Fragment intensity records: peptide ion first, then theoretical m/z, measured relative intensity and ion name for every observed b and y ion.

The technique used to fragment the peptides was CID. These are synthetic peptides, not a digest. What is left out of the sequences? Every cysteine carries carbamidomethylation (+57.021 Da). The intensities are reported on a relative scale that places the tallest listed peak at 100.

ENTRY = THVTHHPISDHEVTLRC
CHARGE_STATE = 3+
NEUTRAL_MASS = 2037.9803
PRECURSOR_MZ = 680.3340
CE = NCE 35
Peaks
m/z 239.114 (14) b2
m/z 275.144 (1) y4^2
m/z 335.150 (2) y2
m/z 338.182 (12) b3
m/z 357.178 (1) b6^2
m/z 439.230 (4) b4
m/z 448.234 (7) y3
m/z 457.729 (11) y7^2
m/z 462.246 (3) b8^2
m/z 515.243 (4) y8^2
m/z 549.281 (12) y4
m/z 563.275 (21) b10^2
m/z 576.289 (10) b5
m/z 615.301 (12) y10^2
m/z 648.350 (36) y5
m/z 663.827 (31) y11^2
m/z 696.326 (9) b12^2
m/z 713.348 (15) b6
m/z 732.357 (27) y12^2
m/z 745.860 (12) b13^2
m/z 777.392 (11) y6
m/z 796.384 (4) b14^2
m/z 800.886 (14) y13^2
m/z 810.401 (3) b7
m/z 851.410 (56) y14^2
m/z 900.944 (100) y15^2
m/z 914.451 (15) y7
m/z 923.485 (9) b8
m/z 969.474 (1) y16^2
m/z 1010.517 (2) b9
m/z 1029.478 (5) y8
m/z 1116.510 (7) y9
m/z 1125.544 (11) b10
m/z 1326.647 (13) y11
m/z 1463.706 (2) y12

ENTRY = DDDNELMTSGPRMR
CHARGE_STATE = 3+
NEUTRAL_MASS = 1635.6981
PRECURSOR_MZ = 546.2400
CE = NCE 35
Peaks
m/z 175.119 (2) y1
m/z 231.061 (11) b2
m/z 280.160 (1) y4^2
m/z 306.159 (1) y2
m/z 308.671 (12) y5^2
m/z 346.088 (7) b3
m/z 352.187 (18) y6^2
m/z 402.711 (36) y7^2
m/z 460.131 (6) b4
m/z 462.261 (3) y3
m/z 468.231 (65) y8^2
m/z 524.773 (73) y9^2
m/z 559.313 (1) y4
m/z 589.174 (43) b5
m/z 589.294 (43) y10^2
m/z 616.335 (2) y5
m/z 646.316 (38) y11^2
m/z 666.280 (4) b12^2
m/z 702.258 (8) b6
m/z 703.829 (100) y12^2
m/z 731.800 (2) b13^2
m/z 761.343 (5) y13^2
m/z 804.414 (1) y7
m/z 833.298 (3) b7
m/z 934.346 (1) b8
m/z 935.455 (1) y8
m/z 1021.378 (1) b9
m/z 1175.452 (1) b11

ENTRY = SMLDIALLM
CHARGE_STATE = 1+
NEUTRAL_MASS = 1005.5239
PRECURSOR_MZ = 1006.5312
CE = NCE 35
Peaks
m/z 376.226 (3) y3
m/z 447.191 (3) b4
m/z 447.264 (3) y4
m/z 560.275 (6) b5
m/z 560.348 (6) y5
m/z 631.312 (11) b6
m/z 675.375 (1) y6
m/z 744.396 (55) b7
m/z 788.459 (2) y7
m/z 857.480 (100) b8
m/z 919.499 (2) y8

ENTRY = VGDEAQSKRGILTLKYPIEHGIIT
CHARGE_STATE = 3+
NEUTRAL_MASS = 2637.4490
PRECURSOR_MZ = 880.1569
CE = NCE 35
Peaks
m/z 272.124 (2) b3
m/z 335.182 (1) y6^2
m/z 346.234 (1) y3
m/z 401.167 (2) b4
m/z 403.255 (1) y4
m/z 408.198 (6) b8^2
m/z 440.250 (3) y8^2
m/z 472.204 (3) b5
m/z 486.249 (2) b9^2
m/z 540.314 (9) y5
m/z 571.302 (9) b11^2
m/z 600.262 (4) b6
m/z 627.844 (13) b12^2
m/z 642.372 (4) y11^2
m/z 669.357 (12) y6
m/z 678.367 (14) b13^2
m/z 687.294 (3) b7
m/z 734.910 (38) b14^2
m/z 749.437 (11) y13^2
m/z 782.441 (10) y7
m/z 798.957 (100) b15^2
m/z 805.979 (14) y14^2
m/z 815.389 (9) b8
m/z 834.490 (36) y15^2
m/z 880.489 (1) b16^2
m/z 912.541 (4) y16^2
m/z 929.015 (4) b17^2
m/z 971.490 (7) b9
m/z 976.588 (7) y17^2
m/z 985.557 (22) b18^2
m/z 1020.104 (8) y18^2
m/z 1028.512 (3) b10
m/z 1042.557 (47) y9
m/z 1050.078 (45) b19^2
m/z 1084.134 (4) y19^2
m/z 1118.608 (47) b20^2
m/z 1119.652 (14) y20^2
m/z 1141.596 (7) b11
m/z 1147.119 (11) b21^2
m/z 1170.652 (17) y10
m/z 1184.173 (3) y21^2
m/z 1203.661 (28) b22^2
m/z 1241.687 (2) y22^2
m/z 1254.680 (7) b12
m/z 1260.203 (5) b23^2
m/z 1283.736 (6) y11
m/z 1355.728 (3) b13
m/z 1384.783 (6) y12
m/z 1468.812 (4) b14
m/z 1497.868 (4) y13
m/z 1596.907 (1) b15
m/z 1667.973 (1) y15
m/z 1759.970 (1) b16
m/z 1970.107 (1) b18

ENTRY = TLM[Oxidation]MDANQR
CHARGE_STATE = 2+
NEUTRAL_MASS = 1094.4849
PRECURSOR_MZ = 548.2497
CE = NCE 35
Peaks
m/z 175.119 (2) y1
m/z 215.139 (9) b2
m/z 244.632 (1) y4^2
m/z 302.146 (1) y5^2
m/z 303.178 (4) y2
m/z 362.174 (6) b3
m/z 417.220 (12) y3
m/z 441.184 (100) y7^2
m/z 488.258 (11) y4
m/z 493.215 (5) b4
m/z 497.726 (7) y8^2
m/z 603.284 (20) y5
m/z 608.242 (6) b5
m/z 679.279 (4) b6
m/z 734.325 (30) y6
m/z 793.322 (2) b7
m/z 881.360 (47) y7
m/z 921.380 (2) b8
m/z 994.444 (1) y8

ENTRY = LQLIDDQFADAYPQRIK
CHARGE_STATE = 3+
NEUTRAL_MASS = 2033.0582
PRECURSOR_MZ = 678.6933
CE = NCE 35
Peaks
m/z 242.150 (9) b2
m/z 260.197 (1) y2
m/z 321.208 (1) y5^2
m/z 355.234 (5) b3
m/z 402.740 (1) y6^2
m/z 416.298 (1) y3
m/z 438.259 (1) y7^2
m/z 468.318 (1) b4
m/z 495.772 (1) y8^2
m/z 531.291 (1) y9^2
m/z 544.357 (1) y4
m/z 583.345 (1) b5
m/z 604.825 (1) y10^2
m/z 641.409 (3) y5
m/z 668.854 (2) y11^2
m/z 698.372 (1) b6
m/z 726.367 (3) y12^2
m/z 783.881 (16) y13^2
m/z 804.473 (1) y6
m/z 826.430 (1) b7
m/z 840.423 (31) y14^2
m/z 875.510 (1) y7
m/z 887.942 (1) b15^2
m/z 896.965 (100) y15^2
m/z 944.484 (1) b16^2
m/z 960.994 (1) y16^2
m/z 973.499 (1) b8
m/z 990.537 (1) y8
m/z 1044.536 (1) b9
m/z 1061.574 (1) y9
m/z 1159.563 (1) b10
m/z 1208.642 (1) y10
m/z 1230.600 (1) b11
m/z 1393.663 (1) b12

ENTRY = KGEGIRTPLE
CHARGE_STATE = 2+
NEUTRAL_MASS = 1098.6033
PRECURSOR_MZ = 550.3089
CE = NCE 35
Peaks
m/z 186.124 (3) b2
m/z 243.140 (1) b5^2
m/z 261.145 (2) y2
m/z 308.177 (1) y5^2
m/z 315.166 (6) b3
m/z 321.190 (1) b6^2
m/z 358.197 (9) y3
m/z 371.714 (2) b7^2
m/z 372.188 (2) b4
m/z 393.229 (1) y7^2
m/z 420.240 (3) b8^2
m/z 459.245 (8) y4
m/z 476.782 (59) b9^2
m/z 486.261 (4) y9^2
m/z 615.346 (18) y5
m/z 641.373 (7) b6
m/z 728.430 (7) y6
m/z 742.421 (9) b7
m/z 785.452 (37) y7
m/z 839.473 (1) b8
m/z 914.494 (20) y8
m/z 952.557 (6) b9
m/z 971.516 (100) y9

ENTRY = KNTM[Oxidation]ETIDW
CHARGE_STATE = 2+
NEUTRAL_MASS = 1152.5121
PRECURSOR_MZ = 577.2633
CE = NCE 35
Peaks
m/z 205.097 (20) y1
m/z 243.145 (2) b2
m/z 246.118 (1) b4^2
m/z 320.124 (64) y2
m/z 344.193 (1) b3
m/z 361.163 (1) b6^2
m/z 417.705 (1) b7^2
m/z 433.208 (6) y3
m/z 475.218 (10) b8^2
m/z 491.228 (6) b4
m/z 534.256 (7) y4
m/z 620.271 (10) b5
m/z 663.298 (6) y5
m/z 721.319 (13) b6
m/z 810.334 (1) y6
m/z 834.403 (100) b7
m/z 911.382 (2) y7
m/z 949.430 (80) b8
m/z 1025.424 (1) y8

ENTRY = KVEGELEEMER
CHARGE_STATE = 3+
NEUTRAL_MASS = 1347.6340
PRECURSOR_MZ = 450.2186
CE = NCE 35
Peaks
m/z 175.119 (34) y1
m/z 179.110 (1) b3^2
m/z 218.105 (5) y3^2
m/z 228.171 (5) b2
m/z 272.142 (6) b5^2
m/z 282.626 (21) y4^2
m/z 304.162 (28) y2
m/z 328.684 (25) b6^2
m/z 347.147 (23) y5^2
m/z 357.213 (19) b3
m/z 393.206 (70) b7^2
m/z 403.689 (25) y6^2
m/z 435.202 (82) y3
m/z 457.727 (25) b8^2
m/z 468.211 (4) y7^2
m/z 496.721 (12) y8^2
m/z 523.247 (28) b9^2
m/z 543.277 (63) b5
m/z 561.243 (25) y9^2
m/z 564.245 (100) y4
m/z 587.768 (9) b10^2
m/z 610.777 (37) y10^2
m/z 656.361 (43) b6
m/z 693.287 (20) y5
m/z 785.404 (25) b7
m/z 806.371 (1) y6
m/z 914.447 (7) b8
m/z 935.414 (1) y7